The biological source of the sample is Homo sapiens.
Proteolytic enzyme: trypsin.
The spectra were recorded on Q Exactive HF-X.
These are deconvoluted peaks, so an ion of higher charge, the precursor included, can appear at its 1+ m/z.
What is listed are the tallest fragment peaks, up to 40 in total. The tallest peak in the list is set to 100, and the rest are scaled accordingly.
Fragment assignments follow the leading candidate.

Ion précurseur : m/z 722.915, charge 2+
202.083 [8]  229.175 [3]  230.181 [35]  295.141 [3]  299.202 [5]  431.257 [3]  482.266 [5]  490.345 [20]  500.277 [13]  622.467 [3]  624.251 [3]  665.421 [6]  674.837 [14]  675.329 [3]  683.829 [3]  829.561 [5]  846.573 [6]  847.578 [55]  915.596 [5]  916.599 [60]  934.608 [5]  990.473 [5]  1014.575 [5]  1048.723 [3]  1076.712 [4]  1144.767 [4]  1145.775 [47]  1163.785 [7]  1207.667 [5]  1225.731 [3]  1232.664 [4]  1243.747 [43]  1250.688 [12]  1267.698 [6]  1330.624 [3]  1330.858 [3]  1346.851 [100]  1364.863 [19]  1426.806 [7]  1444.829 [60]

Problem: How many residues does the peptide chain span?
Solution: 12 residues in total.

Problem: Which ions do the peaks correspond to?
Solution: 490.345 y4, 622.467 y5, 847.578 y7, 1014.575 y8, 1243.747 y10, 202.083 b2, 431.257 b4, 916.599 y8-H3PO4, 1048.723 y9-H3PO4, 1145.775 y10-H3PO4, 1225.731 y10-H2O, 500.277 b5-H3PO4, 1444.829 parent, 230.181 internal PK[+4.0251]

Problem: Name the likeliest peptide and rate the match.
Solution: {"SNPK[+4.0251]S[+79.9663]PQK[+4.0251]PIVR[+6.0201]": "99%"}

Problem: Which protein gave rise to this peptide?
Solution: Serine/threonine-protein kinase B-raf (BRAF, P15056), residues 147 to 158.

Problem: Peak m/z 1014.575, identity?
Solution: Ion y8 is the peak at m/z 1014.575: the last 8 residues (SPQKPIVR), charge 1+.